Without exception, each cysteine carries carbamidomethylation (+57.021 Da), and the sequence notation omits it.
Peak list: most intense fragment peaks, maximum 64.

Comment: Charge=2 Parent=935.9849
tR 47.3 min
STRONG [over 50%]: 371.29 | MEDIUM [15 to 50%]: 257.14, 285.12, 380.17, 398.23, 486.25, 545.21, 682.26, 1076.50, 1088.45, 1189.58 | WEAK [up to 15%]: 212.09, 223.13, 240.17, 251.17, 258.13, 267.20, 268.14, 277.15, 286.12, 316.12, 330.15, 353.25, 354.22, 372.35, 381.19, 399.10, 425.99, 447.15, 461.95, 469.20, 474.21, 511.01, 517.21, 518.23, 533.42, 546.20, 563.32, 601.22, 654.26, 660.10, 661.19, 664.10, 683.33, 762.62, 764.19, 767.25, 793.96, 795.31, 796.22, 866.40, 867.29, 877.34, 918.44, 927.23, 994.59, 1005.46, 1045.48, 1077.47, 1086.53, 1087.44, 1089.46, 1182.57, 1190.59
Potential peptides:
- HFLFHIAQLYDDPVR (very high, 99%)
Elemental formula: C89H127N23O22
Backbone bonds with an ion: 11 of 14
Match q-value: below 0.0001
Protein match: Putative acyl-CoA dehydrogenase YdbM (ydbM, P96608)
Protein positions: 295-309
Order not shown by the fragments: H1-F2, P13-R15
Annotated peaks: 371.29 -> y3 +PVR; 486.25 -> y4 +D; 601.22 -> y5 +D; 764.19 -> y6 +Y; 877.34 -> y7 +L; 1005.46 -> y8 +Q; 1076.50 -> y9 +A; 1189.58 -> y10 +I; 793.96 -> y13++ +LFH; 285.12 -> b2 +HF; 398.23 -> b3 +L; 545.21 -> b4 +F; 682.26 -> b5 +H; 795.31 -> b6 +I; 866.40 -> b7 +A; 994.59 -> b8 +Q; 353.25 -> y3-H2O; 354.22 -> y3-NH3; 469.20 -> y4-NH3; 267.20 -> b2-H2O; 380.17 -> b3-H2O; 257.14 -> a2; 517.21 -> a4; 654.26 -> a5; 927.23 -> prec-H2O++; 372.35 -> y3 isotope; 399.10 -> b3 isotope; 546.20 -> b4 isotope; 683.33 -> b5 isotope; 796.22 -> b6 isotope; 1077.47 -> y9 isotope; 1190.59 -> y10 isotope

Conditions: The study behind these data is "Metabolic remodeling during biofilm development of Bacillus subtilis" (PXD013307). The sample originates from Bacillus subtilis subsp. subtilis NCIB 3610 = ATCC 6051 = DSM 10. Conditions of this sample: strain: NCIB 3610; material: pellicle biofilm cells; time: 32 h. Cleavage enzyme: trypsin. Fragmented using HCD. Fragment tolerance: 0.5 m/z.